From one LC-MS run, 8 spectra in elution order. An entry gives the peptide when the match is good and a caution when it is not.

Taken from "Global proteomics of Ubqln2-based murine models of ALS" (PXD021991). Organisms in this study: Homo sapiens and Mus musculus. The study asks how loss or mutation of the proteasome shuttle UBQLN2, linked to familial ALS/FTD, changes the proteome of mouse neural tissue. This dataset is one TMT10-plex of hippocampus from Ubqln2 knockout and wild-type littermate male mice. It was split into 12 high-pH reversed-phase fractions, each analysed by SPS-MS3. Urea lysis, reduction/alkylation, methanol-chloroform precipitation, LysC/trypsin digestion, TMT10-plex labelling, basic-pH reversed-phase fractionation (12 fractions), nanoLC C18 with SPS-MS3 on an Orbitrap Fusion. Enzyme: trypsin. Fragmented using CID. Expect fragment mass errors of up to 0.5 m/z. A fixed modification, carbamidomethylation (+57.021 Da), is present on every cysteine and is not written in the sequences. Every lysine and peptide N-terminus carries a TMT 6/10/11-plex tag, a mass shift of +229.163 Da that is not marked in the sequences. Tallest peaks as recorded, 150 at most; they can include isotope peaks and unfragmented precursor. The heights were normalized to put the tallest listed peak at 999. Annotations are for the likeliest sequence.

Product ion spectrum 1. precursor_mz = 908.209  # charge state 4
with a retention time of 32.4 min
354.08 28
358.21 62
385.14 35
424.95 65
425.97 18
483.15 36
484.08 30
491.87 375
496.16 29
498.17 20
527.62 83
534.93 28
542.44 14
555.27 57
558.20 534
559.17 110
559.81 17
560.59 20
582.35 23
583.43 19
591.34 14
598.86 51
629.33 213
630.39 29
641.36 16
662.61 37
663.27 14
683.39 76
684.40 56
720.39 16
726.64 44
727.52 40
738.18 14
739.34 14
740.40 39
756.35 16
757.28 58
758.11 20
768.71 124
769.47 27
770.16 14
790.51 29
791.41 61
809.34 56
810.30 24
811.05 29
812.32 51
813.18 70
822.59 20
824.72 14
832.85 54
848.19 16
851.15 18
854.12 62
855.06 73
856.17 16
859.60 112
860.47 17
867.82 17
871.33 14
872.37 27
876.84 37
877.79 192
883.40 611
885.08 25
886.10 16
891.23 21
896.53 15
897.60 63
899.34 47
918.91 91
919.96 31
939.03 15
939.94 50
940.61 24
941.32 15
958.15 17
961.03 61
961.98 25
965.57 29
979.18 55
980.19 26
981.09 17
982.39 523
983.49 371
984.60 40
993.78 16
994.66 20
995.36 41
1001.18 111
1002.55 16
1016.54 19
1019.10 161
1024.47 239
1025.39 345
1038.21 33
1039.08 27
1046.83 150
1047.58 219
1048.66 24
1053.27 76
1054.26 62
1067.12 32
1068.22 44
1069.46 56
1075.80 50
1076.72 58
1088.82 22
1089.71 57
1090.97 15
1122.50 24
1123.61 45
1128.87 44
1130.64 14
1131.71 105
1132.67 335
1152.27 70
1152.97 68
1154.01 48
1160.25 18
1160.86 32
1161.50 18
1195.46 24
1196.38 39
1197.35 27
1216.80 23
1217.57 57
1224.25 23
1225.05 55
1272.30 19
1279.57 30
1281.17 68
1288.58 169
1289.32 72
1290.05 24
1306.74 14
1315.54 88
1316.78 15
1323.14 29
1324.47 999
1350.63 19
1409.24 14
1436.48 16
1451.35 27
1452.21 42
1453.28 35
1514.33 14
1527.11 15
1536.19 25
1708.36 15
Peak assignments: 558.20 (y5), 629.33 (y6 +A), 757.28 (y7 +Q), 982.39 (y9 +PQ), 491.87 (y9^2+), 527.62 (y10^2+ +A), 768.71 (y15^2+), 832.85 (y16^2+ +Q), 961.03 (y18^2+ +QQ), 1025.39 (y19^2+ +Q), 1152.97 (y21^2+ +QQ), 1281.17 (y23^2+ +QQ), 358.21 (b1 +Q), 812.32 (b5), 1196.38 (b8 +QQQ), 918.91 (b13^2+), 1046.83 (b15^2+ +QQ), 1131.71 (b17^2+ +GL), 1288.58 (b20^2+ +GQQ), 555.27 (a3), 1315.54 (b21-18^2+ or b21-17^2+), 1324.47 (b9 or b21^2+), 559.17 (y5 iso1), 630.39 (y6 iso1), 758.11 (y7 iso1), 983.49 (y9 iso1), 1197.35 (b8 iso1)
Top hit: QPQTQQQQQQQQQQQGLGQQAPQQAPSQAR as its M+1 isotope
Probability: 70%
Runners-up: QPQTQQQQQQQQQQ[+0.9840]QGLGQQAPQQAPSQAR (10%)

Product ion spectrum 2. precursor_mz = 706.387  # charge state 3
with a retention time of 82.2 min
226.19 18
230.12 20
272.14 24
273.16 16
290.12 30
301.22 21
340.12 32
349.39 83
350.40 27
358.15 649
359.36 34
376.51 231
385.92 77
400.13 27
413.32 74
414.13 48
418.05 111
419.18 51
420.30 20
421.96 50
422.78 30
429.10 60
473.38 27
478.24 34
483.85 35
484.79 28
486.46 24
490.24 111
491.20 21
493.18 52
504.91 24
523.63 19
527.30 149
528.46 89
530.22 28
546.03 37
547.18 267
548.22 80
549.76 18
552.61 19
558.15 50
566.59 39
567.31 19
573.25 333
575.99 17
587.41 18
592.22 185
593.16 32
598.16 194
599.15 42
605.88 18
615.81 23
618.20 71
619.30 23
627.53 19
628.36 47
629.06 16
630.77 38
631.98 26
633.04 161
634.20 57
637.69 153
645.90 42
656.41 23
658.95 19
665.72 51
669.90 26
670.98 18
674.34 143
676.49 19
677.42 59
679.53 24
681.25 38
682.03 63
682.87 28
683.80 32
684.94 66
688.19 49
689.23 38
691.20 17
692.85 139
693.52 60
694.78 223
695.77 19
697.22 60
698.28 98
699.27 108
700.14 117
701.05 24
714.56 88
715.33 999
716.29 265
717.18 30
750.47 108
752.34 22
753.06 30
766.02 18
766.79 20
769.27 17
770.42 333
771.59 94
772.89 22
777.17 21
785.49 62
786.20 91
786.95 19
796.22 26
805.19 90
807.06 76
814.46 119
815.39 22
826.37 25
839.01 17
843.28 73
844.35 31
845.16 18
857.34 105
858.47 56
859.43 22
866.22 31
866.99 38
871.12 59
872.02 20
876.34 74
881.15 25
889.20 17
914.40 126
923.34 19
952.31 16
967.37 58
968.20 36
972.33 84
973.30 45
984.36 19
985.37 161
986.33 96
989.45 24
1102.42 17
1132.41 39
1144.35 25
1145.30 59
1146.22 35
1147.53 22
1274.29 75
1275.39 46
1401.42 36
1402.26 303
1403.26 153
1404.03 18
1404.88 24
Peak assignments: 490.24 (y2 +NK), 547.18 (y3 +G), 618.20 (y4 +A), 715.33 (y5 +P), 972.33 (y7 +Q[+0.9840]Q), 1132.41 (y8 +C), 674.34 (y10^2+ +SQ), 301.22 (b1 +A), 527.30 (b3 +LL), 598.16 (b4 +A), 699.27 (b5 +T), 770.42 (b6 +A), 857.34 (b7 +S), 985.37 (b8 +Q), 573.25 (b9^2+ +C), 637.69 (b10^2+ +Q[+0.9840]), 750.47 (b12^2+ +QP), 786.20 (b13^2+ +A), 814.46 (b14^2+ +G), 698.28 (y5-17), 692.85 (b11-18^2+), 358.15 (y1-18 or y5^2+), 491.20 (y2 iso1), 548.22 (y3 iso1), 599.15 (b4 iso1), 619.30 (y4 iso1), 716.29 (y5 iso1), 771.59 (b6 iso1), 858.47 (b7 iso1), 973.30 (y7 iso1), 986.33 (b8 iso1)
Top hit: ALLATASQCQ[+0.9840]QPAGNK
Probability: 80%
Runners-up: ALLATASQCQQ[+0.9840]PAGNK (20%)
The fragments leave the site open.
Species: Mus musculus

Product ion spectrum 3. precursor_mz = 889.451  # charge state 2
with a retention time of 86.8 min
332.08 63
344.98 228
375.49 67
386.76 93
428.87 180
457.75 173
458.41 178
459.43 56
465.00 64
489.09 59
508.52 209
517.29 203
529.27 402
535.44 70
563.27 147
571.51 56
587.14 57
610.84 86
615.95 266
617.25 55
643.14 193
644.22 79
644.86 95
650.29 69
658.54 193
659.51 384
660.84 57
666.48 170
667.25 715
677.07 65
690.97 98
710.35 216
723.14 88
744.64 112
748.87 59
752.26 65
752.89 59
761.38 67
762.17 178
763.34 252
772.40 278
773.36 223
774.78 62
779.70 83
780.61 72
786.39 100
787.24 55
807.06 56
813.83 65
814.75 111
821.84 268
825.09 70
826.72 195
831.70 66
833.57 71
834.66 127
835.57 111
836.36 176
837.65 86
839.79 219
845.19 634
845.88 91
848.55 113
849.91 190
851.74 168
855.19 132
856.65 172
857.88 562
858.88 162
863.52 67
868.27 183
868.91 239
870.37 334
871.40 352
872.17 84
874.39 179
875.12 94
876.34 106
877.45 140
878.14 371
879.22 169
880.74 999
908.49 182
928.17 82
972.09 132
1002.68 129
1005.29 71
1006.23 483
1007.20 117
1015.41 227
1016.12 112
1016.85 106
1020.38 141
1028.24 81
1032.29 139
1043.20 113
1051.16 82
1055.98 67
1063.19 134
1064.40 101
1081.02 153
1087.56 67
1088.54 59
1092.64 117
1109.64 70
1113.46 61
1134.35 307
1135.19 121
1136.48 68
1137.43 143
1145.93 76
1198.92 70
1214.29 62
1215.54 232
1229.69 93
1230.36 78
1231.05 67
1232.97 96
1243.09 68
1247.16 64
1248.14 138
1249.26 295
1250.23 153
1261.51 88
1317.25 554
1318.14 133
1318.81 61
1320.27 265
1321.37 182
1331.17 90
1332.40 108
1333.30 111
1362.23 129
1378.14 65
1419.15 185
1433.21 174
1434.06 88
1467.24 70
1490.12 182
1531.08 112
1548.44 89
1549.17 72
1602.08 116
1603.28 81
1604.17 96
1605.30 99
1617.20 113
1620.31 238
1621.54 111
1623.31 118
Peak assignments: 563.27 (y4), 763.34 (y6 +AQ[+0.9840]), 1006.23 (y8 +NE), 660.84 (y11^2+ +ANE), 344.98 (b1 +D), 529.27 (b3 +IA), 643.14 (b4 +N), 772.40 (b5 +E), 1015.41 (b7 +NE), 1215.54 (b9 +AQ[+0.9840]), 868.27 (b6-18), 880.74 (precursor-18^2+), 644.22 (b4 iso1), 1007.20 (y8 iso1)
Top hit: DIANENEAQ[+0.9840]FQIR
Probability: 75%
Runners-up: DIANEN[+0.9840]EAQFQIR (20%)
The fragments leave the site open.
Species: Mus musculus

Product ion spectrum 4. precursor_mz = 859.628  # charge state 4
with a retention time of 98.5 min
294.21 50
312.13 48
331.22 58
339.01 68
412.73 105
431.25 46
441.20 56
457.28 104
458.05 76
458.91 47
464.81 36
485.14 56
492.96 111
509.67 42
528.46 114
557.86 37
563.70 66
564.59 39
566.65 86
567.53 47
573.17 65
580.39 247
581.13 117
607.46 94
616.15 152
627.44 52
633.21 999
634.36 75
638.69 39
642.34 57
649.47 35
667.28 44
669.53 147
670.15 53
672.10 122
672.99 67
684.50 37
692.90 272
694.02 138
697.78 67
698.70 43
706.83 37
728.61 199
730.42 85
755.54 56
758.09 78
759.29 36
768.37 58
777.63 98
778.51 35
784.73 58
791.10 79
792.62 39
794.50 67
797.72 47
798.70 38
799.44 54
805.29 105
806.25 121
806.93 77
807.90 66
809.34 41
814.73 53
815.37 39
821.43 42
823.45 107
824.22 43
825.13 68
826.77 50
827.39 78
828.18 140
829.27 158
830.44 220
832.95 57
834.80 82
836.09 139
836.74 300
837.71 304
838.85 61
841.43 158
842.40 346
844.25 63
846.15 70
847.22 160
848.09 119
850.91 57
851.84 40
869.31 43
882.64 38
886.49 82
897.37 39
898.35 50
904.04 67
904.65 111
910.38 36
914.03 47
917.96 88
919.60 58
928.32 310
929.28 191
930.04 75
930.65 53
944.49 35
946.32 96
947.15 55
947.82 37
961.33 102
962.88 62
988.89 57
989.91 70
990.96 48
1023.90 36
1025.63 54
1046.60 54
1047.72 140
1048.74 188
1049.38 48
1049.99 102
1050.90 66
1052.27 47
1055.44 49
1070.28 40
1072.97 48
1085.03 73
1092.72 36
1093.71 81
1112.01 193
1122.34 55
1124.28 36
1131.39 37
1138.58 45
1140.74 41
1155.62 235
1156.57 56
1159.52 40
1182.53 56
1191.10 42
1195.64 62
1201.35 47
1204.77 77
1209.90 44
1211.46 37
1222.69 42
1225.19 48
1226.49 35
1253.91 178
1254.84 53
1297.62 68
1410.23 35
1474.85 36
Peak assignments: 312.13 (y2 +HR), 730.42 (y5 +EEC), 566.65 (y9^2+), 837.71 (y14^2+), 917.96 (y15^2+ +C), 1047.72 (y18^2+ +DGS), 1112.01 (y19^2+ +E), 1155.62 (y20^2+ +S), 331.22 (b1 +T), 627.44 (b5), 842.40 (b8 +ASG), 492.96 (b10^2+ +AA), 457.28 (a3 or b9^2+), 528.46 (b11^2+ or a4), 961.33 (y16^2+ or y7-17)
Top hit: TPGAAASGAAAASEDGSCGCLPN[+0.9840]PGTFEECHR
Probability: 85%
Bond coverage: 12 of 31; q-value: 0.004; Species: Mus musculus

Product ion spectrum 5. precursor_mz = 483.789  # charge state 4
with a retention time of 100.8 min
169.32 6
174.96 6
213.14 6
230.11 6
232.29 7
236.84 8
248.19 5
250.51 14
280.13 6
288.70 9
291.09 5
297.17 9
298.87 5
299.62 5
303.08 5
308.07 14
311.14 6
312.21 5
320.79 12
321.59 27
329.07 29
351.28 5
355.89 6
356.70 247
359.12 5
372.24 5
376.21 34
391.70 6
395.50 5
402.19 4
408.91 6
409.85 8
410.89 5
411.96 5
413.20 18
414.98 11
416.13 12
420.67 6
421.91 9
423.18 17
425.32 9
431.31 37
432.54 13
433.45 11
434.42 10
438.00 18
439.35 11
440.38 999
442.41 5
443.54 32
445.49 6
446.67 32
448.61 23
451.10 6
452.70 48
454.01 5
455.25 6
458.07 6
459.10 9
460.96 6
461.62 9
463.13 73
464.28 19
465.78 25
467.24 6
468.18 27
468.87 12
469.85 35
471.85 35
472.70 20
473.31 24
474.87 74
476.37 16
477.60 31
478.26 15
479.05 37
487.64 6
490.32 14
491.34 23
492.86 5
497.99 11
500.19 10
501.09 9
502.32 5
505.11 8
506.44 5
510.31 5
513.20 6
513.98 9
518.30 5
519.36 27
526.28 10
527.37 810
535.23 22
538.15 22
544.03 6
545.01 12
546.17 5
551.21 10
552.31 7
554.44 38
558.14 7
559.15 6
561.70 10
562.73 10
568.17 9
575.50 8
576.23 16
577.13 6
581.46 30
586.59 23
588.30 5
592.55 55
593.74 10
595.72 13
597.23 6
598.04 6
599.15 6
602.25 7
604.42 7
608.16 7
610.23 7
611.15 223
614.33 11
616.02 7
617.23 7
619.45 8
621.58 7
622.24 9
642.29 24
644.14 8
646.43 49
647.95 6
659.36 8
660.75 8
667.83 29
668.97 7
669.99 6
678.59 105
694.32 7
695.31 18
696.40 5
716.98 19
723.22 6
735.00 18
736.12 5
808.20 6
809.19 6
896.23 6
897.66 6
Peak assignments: 329.07 (y3 +PGR), 440.38 (y8^2+), 554.44 (y10^2+ +ID), 469.85 (b6^2+), 527.37 (b7^2+ +D), 356.70 (b4^2+ or y6^2+), 611.15 (y11^2+ or b9^2+)
Top hit: NRPDIIDPAILRPGR
Probability: 90%
Bond coverage: 4 of 14; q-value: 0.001; Termini: one end was not made by the enzyme

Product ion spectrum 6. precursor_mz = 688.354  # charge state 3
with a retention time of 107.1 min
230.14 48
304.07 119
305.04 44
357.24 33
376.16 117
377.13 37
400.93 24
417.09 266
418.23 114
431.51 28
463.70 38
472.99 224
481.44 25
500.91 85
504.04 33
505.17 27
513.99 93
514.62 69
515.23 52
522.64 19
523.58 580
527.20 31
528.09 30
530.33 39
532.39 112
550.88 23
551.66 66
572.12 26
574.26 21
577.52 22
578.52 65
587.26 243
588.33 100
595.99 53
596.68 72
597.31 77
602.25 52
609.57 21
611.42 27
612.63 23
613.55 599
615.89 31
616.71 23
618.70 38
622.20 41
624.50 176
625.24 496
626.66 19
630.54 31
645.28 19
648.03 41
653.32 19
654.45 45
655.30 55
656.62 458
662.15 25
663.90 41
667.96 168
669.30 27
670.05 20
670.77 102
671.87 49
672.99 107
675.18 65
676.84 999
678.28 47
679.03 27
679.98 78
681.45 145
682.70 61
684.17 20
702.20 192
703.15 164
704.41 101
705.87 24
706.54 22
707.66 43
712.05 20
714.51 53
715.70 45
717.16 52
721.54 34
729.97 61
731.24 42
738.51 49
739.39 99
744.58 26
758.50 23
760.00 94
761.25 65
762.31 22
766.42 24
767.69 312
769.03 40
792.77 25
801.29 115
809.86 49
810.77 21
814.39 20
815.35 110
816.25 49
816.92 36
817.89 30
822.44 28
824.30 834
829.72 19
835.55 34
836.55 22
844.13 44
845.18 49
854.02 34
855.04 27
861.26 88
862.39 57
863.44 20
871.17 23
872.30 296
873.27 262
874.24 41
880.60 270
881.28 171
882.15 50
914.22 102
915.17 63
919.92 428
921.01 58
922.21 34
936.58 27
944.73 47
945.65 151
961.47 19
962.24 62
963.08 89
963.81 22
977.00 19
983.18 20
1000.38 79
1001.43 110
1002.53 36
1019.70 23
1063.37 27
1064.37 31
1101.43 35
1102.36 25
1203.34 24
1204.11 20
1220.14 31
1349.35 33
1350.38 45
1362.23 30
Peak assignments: 304.07 (y2 +ER), 417.09 (y3 +L), 587.26 (y5 +GL), 702.20 (y6 +D), 815.35 (y7 +L), 872.30 (y8 +G), 1000.38 (y9 +Q), 500.91 (y9^2+), 1101.43 (y10 +T), 574.26 (b4), 861.26 (b7 +GET), 962.24 (b8 +T), 1063.37 (b9 +T), 532.39 (b9^2+), 625.24 (b11^2+ +QG), 681.45 (b12^2+ +L), 767.69 (b14^2+ +DG), 824.30 (b15^2+ +L), 880.60 (b16^2+ +L), 523.58 (b9-18^2+), 588.33 (y5 iso1), 816.25 (y7 iso1), 862.39 (b7 iso1), 1102.36 (y10 iso1)
Top hit: AGTDGETTTQGLDGLLER
Probability: 99%
Bond coverage: 11 of 17; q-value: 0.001; Species: Mus musculus; Termini: one end was not made by the enzyme

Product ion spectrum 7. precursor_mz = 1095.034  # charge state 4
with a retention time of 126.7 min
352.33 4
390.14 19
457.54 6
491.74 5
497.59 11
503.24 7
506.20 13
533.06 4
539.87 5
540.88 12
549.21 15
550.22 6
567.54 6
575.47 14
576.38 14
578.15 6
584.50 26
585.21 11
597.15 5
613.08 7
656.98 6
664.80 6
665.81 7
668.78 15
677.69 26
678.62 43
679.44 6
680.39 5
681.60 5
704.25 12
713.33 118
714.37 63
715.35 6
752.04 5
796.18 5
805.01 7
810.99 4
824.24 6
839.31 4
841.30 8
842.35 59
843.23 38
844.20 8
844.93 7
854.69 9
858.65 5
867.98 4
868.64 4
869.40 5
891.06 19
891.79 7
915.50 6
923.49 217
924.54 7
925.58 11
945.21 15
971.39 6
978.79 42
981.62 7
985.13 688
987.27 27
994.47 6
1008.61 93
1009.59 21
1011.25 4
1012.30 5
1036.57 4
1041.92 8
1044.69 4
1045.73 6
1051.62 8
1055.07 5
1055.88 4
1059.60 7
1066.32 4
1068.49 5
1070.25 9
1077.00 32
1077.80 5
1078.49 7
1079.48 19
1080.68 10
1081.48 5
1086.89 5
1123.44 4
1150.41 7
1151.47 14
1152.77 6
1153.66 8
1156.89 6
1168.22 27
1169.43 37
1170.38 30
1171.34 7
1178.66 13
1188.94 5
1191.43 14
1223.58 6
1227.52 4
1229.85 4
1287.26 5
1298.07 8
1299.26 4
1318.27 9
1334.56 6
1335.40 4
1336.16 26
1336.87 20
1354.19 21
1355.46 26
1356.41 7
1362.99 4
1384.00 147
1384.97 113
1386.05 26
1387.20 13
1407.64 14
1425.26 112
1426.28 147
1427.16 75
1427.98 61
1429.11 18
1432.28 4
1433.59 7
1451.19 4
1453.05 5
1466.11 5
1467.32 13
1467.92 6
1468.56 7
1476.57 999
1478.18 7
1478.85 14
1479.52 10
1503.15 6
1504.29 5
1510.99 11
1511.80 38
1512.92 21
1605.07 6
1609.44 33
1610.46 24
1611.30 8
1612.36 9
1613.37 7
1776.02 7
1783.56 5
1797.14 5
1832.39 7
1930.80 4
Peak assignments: 1384.00 (y21^2+), 923.49 (y21^3+), 1476.57 (y23^2+ +PS), 1511.80 (y24^2+ +A), 1008.61 (y24^3+), 584.50 (b3 +CPP), 713.33 (b4 +E), 842.35 (b5 +E), 714.37 (b4 iso1), 843.23 (b5 iso1)
Top hit: CPPEEPASAWAPSPPPVPAPSSKEEEEEEEEGDK as its M+1 isotope
Probability: 90%
Bond coverage: 6 of 33; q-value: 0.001

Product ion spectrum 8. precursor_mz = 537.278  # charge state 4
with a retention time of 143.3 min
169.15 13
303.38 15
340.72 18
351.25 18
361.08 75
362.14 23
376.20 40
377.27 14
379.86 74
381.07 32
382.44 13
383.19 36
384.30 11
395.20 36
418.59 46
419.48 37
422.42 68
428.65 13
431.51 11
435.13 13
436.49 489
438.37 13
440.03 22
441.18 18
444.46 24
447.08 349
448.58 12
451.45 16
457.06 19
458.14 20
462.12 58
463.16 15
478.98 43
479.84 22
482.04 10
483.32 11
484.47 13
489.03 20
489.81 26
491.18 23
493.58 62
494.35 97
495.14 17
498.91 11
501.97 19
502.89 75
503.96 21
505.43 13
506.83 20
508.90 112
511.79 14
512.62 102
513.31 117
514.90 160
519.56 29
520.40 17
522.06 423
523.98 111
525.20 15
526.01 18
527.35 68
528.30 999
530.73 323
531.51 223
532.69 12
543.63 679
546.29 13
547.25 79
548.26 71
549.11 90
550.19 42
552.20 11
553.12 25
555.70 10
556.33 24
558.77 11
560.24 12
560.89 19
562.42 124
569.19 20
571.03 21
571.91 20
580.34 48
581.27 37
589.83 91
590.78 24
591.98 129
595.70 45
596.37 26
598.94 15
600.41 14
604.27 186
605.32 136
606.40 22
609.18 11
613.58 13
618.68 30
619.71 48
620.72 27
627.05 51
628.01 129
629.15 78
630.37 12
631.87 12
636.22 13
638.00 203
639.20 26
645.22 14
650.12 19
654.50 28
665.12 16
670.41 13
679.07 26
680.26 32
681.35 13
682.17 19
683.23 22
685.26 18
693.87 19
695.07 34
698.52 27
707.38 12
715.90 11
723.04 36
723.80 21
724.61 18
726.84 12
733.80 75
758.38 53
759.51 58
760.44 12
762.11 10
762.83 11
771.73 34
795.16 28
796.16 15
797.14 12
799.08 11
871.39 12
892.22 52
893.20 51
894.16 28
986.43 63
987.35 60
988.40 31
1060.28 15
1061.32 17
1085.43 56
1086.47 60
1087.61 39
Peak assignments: 361.08 (y3 +GER), 462.12 (y4 +T), 549.11 (y5 +S), 680.26 (y6 +M), 795.16 (y7 +D), 892.22 (y8 +P), 447.08 (y8^2+), 530.73 (y10^2+ +PA), 580.34 (y11^2+ +V), 638.00 (y12^2+ +D), 547.25 (b3 +GFI), 604.27 (b4 +G), 758.38 (b6 +PG), 436.49 (b7^2+ +I), 986.43 (b8 +D), 1085.43 (b9 +V), 543.63 (b9^2+), 591.98 (b10^2+ +P), 362.14 (y3 iso1), 463.16 (y4 iso1), 550.19 (y5 iso1), 681.35 (y6 iso1), 796.16 (y7 iso1)
Top hit: GFIGPGIDVPAPDMSTGER as its M+1 isotope
Probability: 99%
Bond coverage: 13 of 18; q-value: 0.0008